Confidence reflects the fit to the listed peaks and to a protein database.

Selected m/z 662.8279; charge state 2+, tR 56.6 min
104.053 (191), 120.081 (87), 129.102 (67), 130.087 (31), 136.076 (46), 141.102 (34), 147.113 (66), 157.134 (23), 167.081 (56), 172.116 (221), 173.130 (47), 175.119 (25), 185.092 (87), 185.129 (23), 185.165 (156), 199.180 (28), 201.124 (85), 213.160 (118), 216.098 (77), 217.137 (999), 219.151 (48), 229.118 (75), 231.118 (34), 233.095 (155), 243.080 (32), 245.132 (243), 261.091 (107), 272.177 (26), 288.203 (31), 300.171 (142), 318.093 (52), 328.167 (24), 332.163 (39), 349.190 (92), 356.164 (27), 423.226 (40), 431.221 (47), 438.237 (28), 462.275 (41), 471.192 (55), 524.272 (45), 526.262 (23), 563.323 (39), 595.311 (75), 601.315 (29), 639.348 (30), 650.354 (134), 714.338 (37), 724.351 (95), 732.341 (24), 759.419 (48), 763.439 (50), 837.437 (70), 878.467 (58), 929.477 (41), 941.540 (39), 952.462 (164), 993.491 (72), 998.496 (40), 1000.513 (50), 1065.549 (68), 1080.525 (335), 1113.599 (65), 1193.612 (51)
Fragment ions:
y1	147.11
y3	349.19
y4	462.28
y5	563.32
y6	650.35
y7	763.44
y8	878.47
y9	993.49
y10	1080.53
y11	1193.61
b2	245.13
b3	332.16
y1-H2O	129.10
y1-NH3	130.09
y2-NH3	201.12
y8-NH3²⁺	431.22
a2	217.14
int(DI)	229.12
int(SDD)	318.09
imm M	104.05
Best hit: MLSDDISTLMAK
Match confidence: 99%
Close rivals: n/a
Share of listed intensity explained: 50%
Backbone bonds with an ion: 10 of 11
From protein: Achaete scute target 1 (PSYICH_LOCUS4680, A0A9P0CJ58)
Species: Psylliodes chrysocephalus

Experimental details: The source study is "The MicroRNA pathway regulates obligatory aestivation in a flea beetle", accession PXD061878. The sample comes from Psylliodes chrysocephalus. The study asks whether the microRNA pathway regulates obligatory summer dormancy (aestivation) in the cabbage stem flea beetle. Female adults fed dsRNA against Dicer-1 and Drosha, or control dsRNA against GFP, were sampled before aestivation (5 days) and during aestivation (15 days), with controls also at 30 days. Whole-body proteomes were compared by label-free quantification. Conditions of this sample: material: whole body, adult females (pool of 4). Protease used: trypsin. Note that the data were acquired on Q Exactive with HCD fragmentation.